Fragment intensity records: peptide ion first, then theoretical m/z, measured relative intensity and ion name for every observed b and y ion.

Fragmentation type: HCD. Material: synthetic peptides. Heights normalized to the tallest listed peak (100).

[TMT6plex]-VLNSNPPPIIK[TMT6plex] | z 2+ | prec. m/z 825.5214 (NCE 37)
329.239 76 b1
376.276 57 y1
398.778 12 y5 2+
442.323 39 b2
447.305 7 y6 2+
489.360 38 y2
504.326 2 y7 2+
556.366 42 b3
602.444 6 y3
643.398 36 b4
699.497 48 y4
757.441 95 b5
796.549 79 y5
854.493 16 b6
893.602 100 y6
951.546 1 b7
1007.645 4 y7
1094.677 3 y8
1161.683 3 b9
1208.720 3 y9
1274.767 2 b10
1321.804 2 y10

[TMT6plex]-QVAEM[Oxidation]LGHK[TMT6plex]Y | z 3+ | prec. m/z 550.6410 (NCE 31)
182.081 1 y1
338.703 42 y3 2+
358.229 11 b1
367.213 25 y4 2+
423.755 12 y5 2+
457.297 24 b2
497.273 12 y6 2+
528.334 35 b3
539.339 100 y2
556.292 20 b8 2+
561.794 3 y7 2+
597.313 4 y8 2+
646.847 4 y9 2+
657.377 82 b4
676.398 55 y3
733.419 80 y4
804.412 47 b5
846.503 22 y5
917.496 13 b6
974.518 26 b7
993.539 2 y6

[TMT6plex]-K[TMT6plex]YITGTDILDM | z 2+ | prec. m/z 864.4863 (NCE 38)
150.058 2 y1
265.085 3 y2
511.326 3 b5 2+
561.850 3 b6 2+
587.428 3 b1
619.363 100 b7 2+
675.905 10 b8 2+
732.447 3 b9 2+
750.491 3 b2
789.961 8 b10 2+
863.576 2 b3
964.623 1 b4
1237.719 8 b7

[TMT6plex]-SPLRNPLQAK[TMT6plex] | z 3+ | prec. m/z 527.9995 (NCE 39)
317.202 6 b1
342.224 8 b4 2+
376.276 5 y1
393.258 1 y5 2+
399.245 6 b5 2+
447.313 8 y2
504.314 2 b7 2+
527.339 4 b3
528.330 100 y7 2+
568.343 2 b8 2+
575.371 8 y3
603.861 1 b9 2+
633.398 6 y9 2+
688.456 1 y4
785.508 4 y5
899.551 1 y6

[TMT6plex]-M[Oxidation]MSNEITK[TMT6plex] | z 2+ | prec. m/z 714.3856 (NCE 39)
376.276 90 y1
377.206 32 b1
417.250 2 y5 2+
477.323 100 y2
508.246 9 b2
590.407 60 y3
595.278 4 b3
709.321 4 b4
719.450 27 y4
833.493 26 y5
838.364 11 b5
920.525 31 y6
951.448 5 b6
1051.566 30 y7

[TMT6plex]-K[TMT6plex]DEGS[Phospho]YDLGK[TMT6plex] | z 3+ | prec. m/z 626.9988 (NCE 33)
294.218 8 b1 2+
351.731 100 b2 2+
376.276 17 y1
416.252 30 b3 2+
433.297 48 y2
444.763 16 b4 2+
528.262 4 b5 2+
546.381 68 y3
661.408 22 y4
667.307 38 b7 2+
702.455 4 b2
723.850 8 b8 2+
824.472 23 y5

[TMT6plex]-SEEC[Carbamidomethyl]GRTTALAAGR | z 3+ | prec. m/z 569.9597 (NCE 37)
175.119 68 y1
232.140 10 y2
303.178 18 y3
317.202 11 b1
374.215 45 y4
446.245 29 b2
458.770 4 y9 2+
474.724 42 b6 2+
487.299 53 y5
525.248 6 b7 2+
558.336 48 y6
567.296 63 y11 2+
575.287 62 b3
575.772 9 b8 2+
611.290 43 b9 2+
631.817 36 y12 2+
659.383 47 y7
667.832 78 b10 2+
696.338 16 y13 2+
703.351 100 b11 2+
735.318 25 b4
738.869 45 b12 2+
760.431 66 y8
767.380 74 b13 2+
792.340 16 b5
1221.573 2 b9

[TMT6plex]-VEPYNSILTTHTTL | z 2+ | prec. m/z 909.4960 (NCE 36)
329.239 32 b1
458.281 100 b2
471.256 21 y4
493.779 7 y9 2+
555.334 12 b3
572.304 7 y5
718.397 26 b4
832.440 30 b5
919.472 96 b6
1032.556 67 b7
1145.640 40 b8
1246.688 25 b9
1347.736 12 b10

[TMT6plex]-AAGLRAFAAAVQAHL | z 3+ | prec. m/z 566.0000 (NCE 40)
269.161 40 y2
301.207 4 b1
340.198 7 y3
349.729 5 b5 2+
372.244 3 b2
385.248 1 b6 2+
429.266 4 b3
458.782 2 b7 2+
468.257 1 y4
494.301 6 b8 2+
529.819 33 b9 2+
542.350 3 b4
565.338 100 b10 2+
614.872 58 b11 2+
678.901 68 b12 2+
714.420 11 b13 2+
1058.631 2 b9
1129.668 8 b10
1228.736 8 b11

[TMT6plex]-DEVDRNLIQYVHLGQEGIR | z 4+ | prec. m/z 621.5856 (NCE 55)
175.119 68 y1
288.203 4 y2
345.197 43 b1
422.722 68 b5 2+
474.240 50 b2
479.743 100 b6 2+
536.285 61 b7 2+
573.308 29 b3
592.827 29 b8 2+
602.326 4 y5
656.857 32 b9 2+
659.347 32 y6
688.335 50 b4
738.388 4 b10 2+
772.431 18 y7
909.490 4 y8
958.479 4 b6
1071.563 4 b7

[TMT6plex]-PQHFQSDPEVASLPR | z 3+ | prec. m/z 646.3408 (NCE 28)
175.119 2 y1
272.172 5 y2
296.674 15 b3 2+
370.208 15 b4 2+
385.256 2 y3
434.237 38 b5 2+
434.748 44 y8 2+
455.282 8 b2
472.288 9 y4
477.753 10 b6 2+
492.261 1 y9 2+
535.267 100 b7 2+
535.777 48 y10 2+
543.325 19 y5
583.793 3 b8 2+
592.340 26 b3
599.807 1 y11 2+
642.393 15 y6
648.315 18 b9 2+
673.341 3 y12 2+
697.849 7 b10 2+
733.367 2 b11 2+
739.409 9 b4
771.436 6 y7
867.467 2 b5
868.489 47 y8
983.516 5 y9
1069.526 10 b7
1070.548 15 y10
1198.606 3 y11

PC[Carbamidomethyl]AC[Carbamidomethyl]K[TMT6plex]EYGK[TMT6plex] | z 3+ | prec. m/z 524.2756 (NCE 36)
258.091 37 b2
329.128 10 b3
376.276 14 y1
423.712 10 b5 2+
433.297 44 y2
488.233 8 b6 2+
489.158 1 b4
541.834 24 y5 2+
596.361 32 y3
621.849 47 y6 2+
657.368 100 y7 2+
725.403 20 y4
737.383 93 y8 2+
846.416 1 b5
975.459 1 b6

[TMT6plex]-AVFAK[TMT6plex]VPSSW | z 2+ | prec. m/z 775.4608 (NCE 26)
205.097 2 y1
292.129 3 y2
301.207 18 b1
379.161 1 y3
400.276 22 b2
476.214 27 y4
488.323 17 b5 2+
537.857 100 b6 2+
547.344 12 b3
575.282 6 y5
586.384 2 b7 2+
618.381 11 b4
629.900 28 b8 2+
673.416 41 b9 2+
932.540 12 y6
975.639 10 b5
1003.577 12 y7
1074.708 29 b6
1150.646 25 y8
1249.714 14 y9

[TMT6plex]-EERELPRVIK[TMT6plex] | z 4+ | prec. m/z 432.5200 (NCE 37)
245.184 1 y2 2+
281.199 1 y5 3+
322.682 23 b3 2+
359.213 50 b1
372.768 3 y4 2+
376.276 100 y1
380.551 30 b7 3+
387.203 37 b4 2+
413.573 4 b8 3+
413.941 17 y8 3+
421.295 79 y5 2+
443.745 44 b5 2+
456.956 62 y9 3+
477.837 36 y6 2+
488.255 19 b2
489.360 55 y2
492.272 7 b6 2+
542.358 39 y7 2+
588.428 25 y3
619.856 1 b8 2+
676.398 8 b9 2+
983.536 1 b6